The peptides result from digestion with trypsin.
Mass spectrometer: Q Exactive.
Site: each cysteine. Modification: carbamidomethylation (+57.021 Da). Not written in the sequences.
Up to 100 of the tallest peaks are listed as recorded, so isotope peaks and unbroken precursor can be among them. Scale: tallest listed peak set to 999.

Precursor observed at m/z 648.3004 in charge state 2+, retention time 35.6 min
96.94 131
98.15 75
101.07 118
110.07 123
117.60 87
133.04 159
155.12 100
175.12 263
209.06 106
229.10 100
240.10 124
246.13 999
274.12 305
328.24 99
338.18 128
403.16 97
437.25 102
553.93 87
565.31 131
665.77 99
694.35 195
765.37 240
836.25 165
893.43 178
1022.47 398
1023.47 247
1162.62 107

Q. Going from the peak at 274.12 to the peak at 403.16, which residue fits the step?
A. Between the peaks lies a gap of 129.04, matching glutamate (E), for which the residue mass is 129.04.

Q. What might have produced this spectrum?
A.
  CLEQAEQVYR: 90%

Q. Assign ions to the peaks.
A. 246.13 (a2); 274.12 (b2); 175.12 (y1); 694.35 (y5); 133.04 (a1); 565.31 (y4); 338.18 (y2); 101.07 (immonium Q); 437.25 (y3); 403.16 (b3)

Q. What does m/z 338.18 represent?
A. The ion y2 gives the peak at m/z 338.18; it corresponds to the last 2 residues (YR), charge 1+.

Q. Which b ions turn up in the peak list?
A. b2 and b3.

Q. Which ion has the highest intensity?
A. The annotation at m/z 246.13 is a2, which stands for the first 2 residues (CL), charge 1+, minus CO.